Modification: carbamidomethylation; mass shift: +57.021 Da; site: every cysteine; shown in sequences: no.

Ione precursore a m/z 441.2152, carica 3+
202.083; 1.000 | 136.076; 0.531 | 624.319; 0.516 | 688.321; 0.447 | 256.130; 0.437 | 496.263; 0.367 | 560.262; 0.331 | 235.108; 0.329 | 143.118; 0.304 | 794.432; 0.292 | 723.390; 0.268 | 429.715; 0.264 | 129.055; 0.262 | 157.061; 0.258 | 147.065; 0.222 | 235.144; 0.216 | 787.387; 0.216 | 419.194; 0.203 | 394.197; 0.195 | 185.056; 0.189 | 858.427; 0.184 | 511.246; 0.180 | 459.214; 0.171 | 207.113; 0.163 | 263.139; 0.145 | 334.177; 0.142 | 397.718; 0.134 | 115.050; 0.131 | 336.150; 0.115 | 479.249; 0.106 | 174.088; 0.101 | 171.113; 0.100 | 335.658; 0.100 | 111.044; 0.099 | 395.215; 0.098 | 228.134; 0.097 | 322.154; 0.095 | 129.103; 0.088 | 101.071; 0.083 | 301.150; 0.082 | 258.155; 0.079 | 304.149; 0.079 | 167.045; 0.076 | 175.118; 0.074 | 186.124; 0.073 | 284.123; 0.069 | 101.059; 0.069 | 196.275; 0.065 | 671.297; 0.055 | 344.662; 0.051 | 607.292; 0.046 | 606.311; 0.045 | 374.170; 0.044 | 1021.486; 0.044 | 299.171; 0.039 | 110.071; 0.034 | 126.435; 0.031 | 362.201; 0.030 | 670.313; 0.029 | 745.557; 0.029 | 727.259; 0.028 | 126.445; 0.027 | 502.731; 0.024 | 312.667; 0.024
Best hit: SNVYAVQTHM(ox)R
Posterior probability: 99%
PTMs: oxidation on M10
Stretches of unproven order: S1-N2
Fragment assignments:
101.071  imm. Q
110.071  imm. H
136.076  imm. Y
143.118  int(AV-CO)
171.113  int(AV)
174.088  a2
175.118  y1
185.056  b2-NH3
202.083  b2
207.113  int(YA-CO)
228.134  int(VQ)
235.108  int(YA)
235.144  int(VY-CO)
258.155  y2-CH4SO
263.139  int(VY)
284.123  b3-NH3
299.171  int(AVQ)
301.150  b3
322.154  y2
334.177  int(VYA)
335.658  y5-H2O²⁺
336.150  y5-NH3²⁺
344.662  y5²⁺
362.201  y6-CH4SO²⁺
394.197  y6²⁺
395.215  y3-CH4SO
397.718  y7-CH4SO²⁺
429.715  y7²⁺
459.214  y3
479.249  y8-CH4SO²⁺
496.263  y4-CH4SO
502.731  y8-NH3²⁺
511.246  y8²⁺
560.262  y4
624.319  y5-CH4SO
670.313  y5-H2O
671.297  y5-NH3
688.321  y5
723.390  y6-CH4SO
787.387  y6
858.427  y7
1021.486  y8

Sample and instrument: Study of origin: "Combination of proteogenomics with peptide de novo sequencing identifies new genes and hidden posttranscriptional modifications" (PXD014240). Source species: Sordaria macrospora. Sample details: strain: R19027 (wild type); genotype: wild type; genome: PRJNA391581; material: mycelium; time: 7 days; medium: BMM liquid medium; method: trypsin digestion, pH 8. Proteolysis was carried out with trypsin.